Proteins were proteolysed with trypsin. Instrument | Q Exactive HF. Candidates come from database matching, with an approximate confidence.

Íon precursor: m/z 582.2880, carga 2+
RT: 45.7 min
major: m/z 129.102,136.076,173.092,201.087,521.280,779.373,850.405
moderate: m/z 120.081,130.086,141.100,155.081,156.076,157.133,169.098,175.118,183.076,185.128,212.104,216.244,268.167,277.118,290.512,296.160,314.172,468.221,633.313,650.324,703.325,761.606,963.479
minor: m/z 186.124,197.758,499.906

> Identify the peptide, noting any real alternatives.
EALAEEARQF
Probability correct: 99%

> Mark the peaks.
521.280 is y4; 650.324 is y5 +E; 779.373 is y6 +E; 850.405 is y7 +A; 963.479 is y8 +L; 201.087 is b2 +EA; 314.172 is b3 +L; 277.118 is y2-NH3; 183.076 is b2-H2O; 296.160 is b3-H2O; 173.092 is a2; 157.133 is AL-CO internal; 185.128 is AL internal; 120.081 is immonium F